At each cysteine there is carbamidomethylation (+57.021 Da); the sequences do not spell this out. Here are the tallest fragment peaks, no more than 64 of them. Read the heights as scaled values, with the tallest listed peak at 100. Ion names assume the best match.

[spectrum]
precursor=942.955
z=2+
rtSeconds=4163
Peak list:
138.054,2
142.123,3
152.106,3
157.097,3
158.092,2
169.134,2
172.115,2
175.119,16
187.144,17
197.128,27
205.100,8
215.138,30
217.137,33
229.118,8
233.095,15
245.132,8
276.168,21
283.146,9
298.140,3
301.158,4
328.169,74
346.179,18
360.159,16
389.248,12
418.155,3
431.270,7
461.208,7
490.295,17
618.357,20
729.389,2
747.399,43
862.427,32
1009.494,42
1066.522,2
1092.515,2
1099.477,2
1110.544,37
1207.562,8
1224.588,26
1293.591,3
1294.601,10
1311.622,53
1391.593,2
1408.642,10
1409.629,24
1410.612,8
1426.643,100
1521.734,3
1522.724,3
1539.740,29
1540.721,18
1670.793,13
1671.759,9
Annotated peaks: 175.119 is y1 | 276.168 is y2 | 389.248 is y3 | 490.295 is y4 | 618.357 is y5 | 747.399 is y6 | 862.427 is y7 | 1009.494 is y8 | 1110.544 is y9 | 1224.588 is y10 | 1311.622 is y11 | 1426.643 is y12 | 1539.740 is y13 | 1670.793 is y14 | 215.138 is b2 | 346.179 is b3 | 158.092 is y1-17 | 729.389 is y6-18 | 1092.515 is y9-18 | 1207.562 is y10-17 | 1293.591 is y11-18 | 1294.601 is y11-17 | 1408.642 is y12-18 | 1409.629 is y12-17 | 1521.734 is y13-18 | 1522.724 is y13-17 | 197.128 is b2-18 | 328.169 is b3-18 | 187.144 is a2 | 205.100 is internal TM-28 | 217.137 is internal MI-28 | 229.118 is internal ID | 233.095 is internal TM | 245.132 is internal MI | 360.159 is internal MID | 418.155 is internal DSNT | 461.208 is internal TMID
Ranked matches: {"LTMIDSNTFDEQTITR": 0.99}
Chemical formula: C79H129N21O30S
Backbone bonds with an ion: 14 of 15
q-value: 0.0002
Protein: VWFD domain-containing protein (DPMN_105036, A0A9D4H8U5)
Protein positions: 236-251
Protein's organism: Dreissena polymorpha
Order taken from the database: L1-T2

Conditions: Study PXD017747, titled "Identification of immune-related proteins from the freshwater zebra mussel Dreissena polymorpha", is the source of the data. The sample originates from Dreissena polymorpha. Protease used: trypsin. Instrument used: Q Exactive HF.